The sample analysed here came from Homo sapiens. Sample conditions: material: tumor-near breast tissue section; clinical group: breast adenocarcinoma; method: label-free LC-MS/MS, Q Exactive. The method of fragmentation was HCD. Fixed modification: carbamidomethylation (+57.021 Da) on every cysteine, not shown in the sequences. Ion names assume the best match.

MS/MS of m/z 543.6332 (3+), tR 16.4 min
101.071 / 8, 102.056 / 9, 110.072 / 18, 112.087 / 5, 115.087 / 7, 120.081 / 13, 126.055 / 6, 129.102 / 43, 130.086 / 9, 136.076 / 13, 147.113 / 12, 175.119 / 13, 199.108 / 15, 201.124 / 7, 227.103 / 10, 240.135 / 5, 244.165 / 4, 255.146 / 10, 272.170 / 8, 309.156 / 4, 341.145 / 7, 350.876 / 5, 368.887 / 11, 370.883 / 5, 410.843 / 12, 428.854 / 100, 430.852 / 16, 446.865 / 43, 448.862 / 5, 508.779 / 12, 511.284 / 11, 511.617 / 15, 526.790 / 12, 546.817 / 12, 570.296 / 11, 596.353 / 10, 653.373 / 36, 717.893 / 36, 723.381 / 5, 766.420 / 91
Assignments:
175.119	y1
272.170	y2
570.296	y5
766.420	y7
546.817	y10^2
596.353	y11^2
653.373	y12^2
717.893	y13^2
511.284	y14^3
255.146	y2-17
341.145	internal-PEN
102.056	Imm-E
112.087	Imm-R-17
511.617	y14^3 iso1
Best match: PPENVVARPVPSNPR (firm)
Modified residues: none | Precursor mass error: -1.0 ppm | Intensity explained: 40% | Backbone bonds with an ion: 9 of 14 | Order not fixed by the main ion series: V6-R8, P9-V10, P11-N13